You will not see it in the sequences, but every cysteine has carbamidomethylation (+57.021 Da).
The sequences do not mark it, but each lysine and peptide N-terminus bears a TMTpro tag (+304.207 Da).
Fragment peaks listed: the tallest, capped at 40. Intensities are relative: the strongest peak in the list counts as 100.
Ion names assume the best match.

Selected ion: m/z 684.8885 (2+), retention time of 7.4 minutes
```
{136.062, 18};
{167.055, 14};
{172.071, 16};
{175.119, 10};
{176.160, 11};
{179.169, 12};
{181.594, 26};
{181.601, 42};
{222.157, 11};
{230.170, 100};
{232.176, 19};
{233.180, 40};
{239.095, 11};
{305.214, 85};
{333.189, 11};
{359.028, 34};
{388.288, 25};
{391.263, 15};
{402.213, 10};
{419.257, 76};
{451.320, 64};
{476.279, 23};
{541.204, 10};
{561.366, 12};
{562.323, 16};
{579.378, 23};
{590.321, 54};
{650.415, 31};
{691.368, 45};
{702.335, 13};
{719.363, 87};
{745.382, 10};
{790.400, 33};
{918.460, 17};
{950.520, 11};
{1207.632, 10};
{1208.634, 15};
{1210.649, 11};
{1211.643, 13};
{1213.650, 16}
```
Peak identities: 451.320 y1 +K, 579.378 y2 +Q, 650.415 y3 +A, 950.520 y6 +GNE, 419.257 b1 +N, 476.279 b2 +G, 590.321 b3 +N, 719.363 b4 +E, 790.400 b5 +A, 918.460 b6 +Q, 561.366 y2-H2O, 702.335 b4-NH3, 391.263 a1, 562.323 a3, 691.368 a4, 172.071 internal GN, 305.214 whole tag
Rank 1: NGNEAQK [near certain]
PTMs: only the fixed ones | Calculated monoisotopic mass: 1367.7654 Da | Mass error: -2.2 ppm | Intensity explained: 56% | Bond coverage: 6 of 6 | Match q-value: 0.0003 | Protein match: Isovaleryl-CoA dehydrogenase, mitochondrial (Ivd, Q9JHI5) | Residues: 141-147 | Organism: Mus musculus | Order taken from the database: none

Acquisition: The sample derives from Mus musculus. Cleavage enzyme: trypsin. Instrument used: Orbitrap Eclipse. Fragmentation used: HCD.